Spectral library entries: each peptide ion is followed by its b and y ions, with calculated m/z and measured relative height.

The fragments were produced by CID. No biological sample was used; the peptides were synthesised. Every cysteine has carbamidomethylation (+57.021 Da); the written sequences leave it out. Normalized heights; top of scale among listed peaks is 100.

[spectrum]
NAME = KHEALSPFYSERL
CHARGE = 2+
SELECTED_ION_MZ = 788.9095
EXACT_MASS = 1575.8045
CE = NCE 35
266.16/2 [b2]
288.20/1 [y2]
382.21/1 [b7++]
395.20/1 [b3]
417.25/1 [y3]
456.23/1 [y7++]
466.24/1 [b4]
499.75/1 [y8++]
504.28/2 [y4]
537.27/1 [b9++]
556.29/1 [y9++]
579.32/6 [b5]
645.31/1 [b11++]
656.33/1 [y11++]
666.36/7 [b6]
667.34/4 [y5]
723.36/4 [b12++]
724.86/100 [y12++]
763.41/1 [b7]
814.41/1 [y6]
910.48/1 [b8]
911.46/24 [y7]
998.49/24 [y8]
1073.54/2 [b9]
1111.58/10 [y9]
1160.57/1 [b10]
1182.62/19 [y10]
1289.62/1 [b11]
1311.66/17 [y11]
1448.72/1 [y12]

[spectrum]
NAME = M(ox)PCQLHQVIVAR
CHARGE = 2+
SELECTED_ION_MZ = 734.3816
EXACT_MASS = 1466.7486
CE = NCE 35
245.10/2 [b2]
246.16/7 [y2]
343.22/2 [y6++]
345.22/12 [y3]
392.17/1 [b6++]
405.13/8 [b3]
456.20/2 [b7++]
458.31/16 [y4]
468.29/3 [y8++]
532.32/5 [y9++]
533.18/7 [b4]
557.38/26 [y5]
562.27/19 [b9++]
612.34/79 [y10++]
646.27/100 [b5]
647.33/9 [b11++]
660.86/14 [y11++]
685.44/25 [y6]
783.33/8 [b6]
822.49/35 [y7]
911.39/5 [b7]
935.58/17 [y8]
1010.45/7 [b8]
1063.64/29 [y9]
1123.54/8 [b9]
1222.61/4 [b10]
1223.67/8 [y10]
1293.64/4 [b11]
1320.72/2 [y11]

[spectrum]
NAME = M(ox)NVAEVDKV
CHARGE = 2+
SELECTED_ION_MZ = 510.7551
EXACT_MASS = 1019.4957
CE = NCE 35
246.18/9 [y2]
262.09/30 [b2]
295.16/1 [y5++]
361.15/71 [b3]
361.21/71 [y3]
380.22/1 [y7++]
432.19/10 [b4]
437.24/1 [y8++]
452.22/11 [b8++]
460.28/27 [y4]
561.23/18 [b5]
589.32/18 [y5]
660.30/100 [b6]
660.36/100 [y6]
759.42/23 [y7]
775.33/20 [b7]
873.47/3 [y8]
903.42/6 [b8]

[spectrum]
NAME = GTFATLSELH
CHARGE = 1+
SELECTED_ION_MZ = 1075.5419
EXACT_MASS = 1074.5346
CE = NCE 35
306.14/1 [b3]
377.18/6 [b4]
398.20/13 [y3]
478.23/4 [b5]
485.24/69 [y4]
591.31/21 [b6]
598.32/31 [y5]
678.35/11 [b7]
699.37/52 [y6]
770.40/38 [y7]
807.39/50 [b8]
917.47/28 [y8]
920.47/100 [b9]
1018.52/3 [y9]

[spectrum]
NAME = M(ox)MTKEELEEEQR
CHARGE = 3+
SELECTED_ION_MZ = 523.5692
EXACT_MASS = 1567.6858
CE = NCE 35
152.09/1 [y2++]
175.12/22 [y1]
216.61/4 [y3++]
254.62/5 [b4++]
279.08/18 [b2]
281.14/6 [y4++]
303.18/29 [y2]
319.14/4 [b5++]
345.66/11 [y5++]
380.13/15 [b3]
383.66/19 [b6++]
402.20/28 [y6++]
432.22/45 [y3]
440.20/66 [b7++]
466.72/18 [y7++]
508.23/9 [b4]
531.24/6 [y8++]
561.26/99 [y4]
569.24/24 [b9++]
595.29/13 [y9++]
633.77/16 [b10++]
637.27/40 [b5]
645.81/100 [y10++]
690.31/70 [y5]
697.79/16 [b11++]
766.31/30 [b6]
803.39/20 [y6]
879.40/42 [b7]
932.43/9 [y7]
1008.44/5 [b8]
1061.47/1 [y8]
1137.48/1 [b9]
1189.57/1 [y9]

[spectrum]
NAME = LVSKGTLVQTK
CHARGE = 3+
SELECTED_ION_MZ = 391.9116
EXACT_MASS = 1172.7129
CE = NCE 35
147.11/1 [y1]
188.61/1 [y3++]
213.16/8 [b2]
238.15/1 [y4++]
243.16/1 [b5++]
248.16/1 [y2]
293.68/1 [b6++]
294.69/1 [y5++]
300.19/1 [b3]
345.21/1 [y6++]
350.22/1 [b7++]
376.22/2 [y3]
399.76/1 [b8++]
428.29/1 [b4]
437.77/1 [y8++]
463.79/1 [b9++]
475.29/4 [y4]
481.29/100 [y9++]
485.31/1 [b5]
514.31/1 [b10++]
530.82/16 [y10++]
586.36/1 [b6]
588.37/1 [y5]
689.42/1 [y6]
699.44/1 [b7]
746.44/2 [y7]
798.51/1 [b8]
874.54/1 [y8]

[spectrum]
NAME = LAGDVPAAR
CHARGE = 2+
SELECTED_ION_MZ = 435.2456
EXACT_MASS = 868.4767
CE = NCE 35
175.12/1 [y1]
185.13/34 [b2]
207.63/1 [y4++]
242.15/3 [b3]
246.16/1 [y2]
257.16/1 [y5++]
314.67/1 [y6++]
317.19/1 [y3]
343.19/6 [y7++]
357.18/16 [b4]
378.70/4 [y8++]
414.25/80 [y4]
456.25/40 [b5]
513.31/24 [y5]
553.30/1 [b6]
624.34/1 [b7]
628.34/6 [y6]
685.36/100 [y7]
695.37/1 [b8]
756.40/12 [y8]

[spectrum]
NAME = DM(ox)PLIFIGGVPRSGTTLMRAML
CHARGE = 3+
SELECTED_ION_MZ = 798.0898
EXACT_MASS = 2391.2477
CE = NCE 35
263.07/3 [b2]
263.14/3 [y2]
311.16/1 [y5++]
334.18/1 [y3]
360.12/1 [b3]
418.23/1 [y7++]
473.21/6 [b4]
490.28/1 [y4]
497.26/1 [y9++]
586.29/7 [b5]
621.32/2 [y5]
656.86/2 [b12++]
667.36/22 [y12++]
700.37/1 [b13++]
716.89/7 [y13++]
728.88/1 [b14++]
733.36/13 [b6]
734.41/3 [y6]
745.40/12 [y14++]
773.91/25 [y15++]
779.41/5 [b15++]
830.46/13 [y16++]
835.45/2 [y7]
846.44/4 [b7]
886.47/3 [b17++]
903.99/61 [y17++]
936.50/1 [y8]
951.99/1 [b18++]
960.49/25 [b9]
960.53/25 [y18++]
993.52/1 [y9]
1017.07/5 [y19++]
1059.55/4 [b10]
1065.56/100 [b20++]
1065.60/100 [y20++]
1080.55/1 [y10]
1131.08/1 [b21++]
1156.61/1 [b11]
1236.66/1 [y11]
1312.71/1 [b12]
1333.71/1 [y12]
1432.78/1 [y13]
1456.76/1 [b14]
1557.81/1 [b15]

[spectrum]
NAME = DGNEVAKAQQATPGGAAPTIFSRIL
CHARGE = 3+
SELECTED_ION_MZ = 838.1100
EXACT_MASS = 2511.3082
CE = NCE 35
245.19/2 [y2]
287.10/1 [b3]
318.20/2 [y5++]
393.19/4 [b8++]
401.29/5 [y3]
416.14/8 [b4]
425.26/3 [y7++]
457.22/4 [b9++]
473.79/7 [y8++]
488.32/10 [y4]
509.31/5 [y9++]
515.21/7 [b5]
521.25/6 [b10++]
556.77/2 [b11++]
573.34/3 [y11++]
586.25/10 [b6]
601.85/4 [y12++]
607.29/39 [b12++]
635.39/14 [y5]
650.37/100 [y13++]
684.33/10 [b14++]
700.90/13 [y14++]
712.84/8 [b15++]
714.34/16 [b7]
736.42/7 [y15++]
748.36/18 [b16++]
748.47/18 [y6]
783.88/29 [b17++]
785.38/16 [b8]
800.45/46 [y16++]
849.52/4 [y7]
864.48/3 [y17++]
899.99/4 [y18++]
913.44/12 [b9]
939.47/18 [b20++]
946.57/46 [y8]
964.04/8 [y19++]
999.56/14 [y20++]
1013.01/13 [b21++]
1017.61/13 [y9]
1041.50/18 [b10]
1049.09/10 [y21++]
1056.52/7 [b22++]
1088.65/7 [y10]
1112.53/11 [b11]
1113.62/10 [y22++]
1134.57/95 [b23++]
1145.67/8 [y11]
1170.64/2 [y23++]
1191.11/9 [b24++]
1202.69/7 [y12]
1213.58/38 [b12]
1299.74/31 [y13]
1310.63/2 [b13]
1367.66/1 [b14]
1400.79/5 [y14]
1424.68/1 [b15]
1471.83/1 [y15]
1495.71/1 [b16]
1566.75/2 [b17]